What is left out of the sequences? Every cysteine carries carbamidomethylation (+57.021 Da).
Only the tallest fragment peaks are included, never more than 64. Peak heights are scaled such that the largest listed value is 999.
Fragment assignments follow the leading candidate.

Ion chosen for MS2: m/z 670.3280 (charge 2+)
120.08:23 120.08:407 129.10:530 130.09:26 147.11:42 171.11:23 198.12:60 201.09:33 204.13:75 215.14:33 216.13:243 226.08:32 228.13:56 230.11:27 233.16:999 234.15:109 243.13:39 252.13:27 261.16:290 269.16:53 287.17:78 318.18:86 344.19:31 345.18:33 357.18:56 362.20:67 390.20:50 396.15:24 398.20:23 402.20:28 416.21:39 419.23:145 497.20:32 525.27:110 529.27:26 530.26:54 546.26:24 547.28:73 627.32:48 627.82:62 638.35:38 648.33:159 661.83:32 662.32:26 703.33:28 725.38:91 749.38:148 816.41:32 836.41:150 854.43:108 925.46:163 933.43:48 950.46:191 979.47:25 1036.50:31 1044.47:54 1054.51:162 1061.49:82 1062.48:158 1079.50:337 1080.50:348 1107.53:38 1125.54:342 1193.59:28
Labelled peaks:
120.08	immonium F
129.10	y1-18
130.09	y1-17
147.11	y1
204.13	y2
215.14	int. IE-28
230.11	int. TQ
233.16	a2
243.13	int. IE
261.16	b2
318.18	y3
357.18	int. IEN
362.20	a3
390.20	b3
402.20	y4-17
419.23	y4
529.27	y5-18
530.26	y5-17
547.28	y5
648.33	y6
749.38	y7
836.41	y8
933.43	y9-17
950.46	y9
1061.49	y10-18
1062.48	y10-17
1079.50	y10
1080.50	y10 13C
Proposed peptide: FIENSTTQTNGK
Certainty: 99%
Theoretical neutral mass: 1338.6416 Da
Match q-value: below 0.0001
Probable second peptide in the scan: SKAEAESLYQSK (2+, m/z 670.84): b2 216.13, y2 234.15, b3 287.17, b4 416.21, y4 525.27, y5 638.35, b7 703.33, y6 725.38, b8 816.41, y7 854.43, y8 925.46, y9 1054.51, b10 1107.53, y10 1125.54

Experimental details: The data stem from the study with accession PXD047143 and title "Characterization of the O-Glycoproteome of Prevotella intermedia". The sample material stems from Prevotella intermedia ATCC 25611 = DSM 20706. Sample details: strain: ATCC 25611. The protease here was trypsin. Source instrument: Orbitrap Fusion Lumos.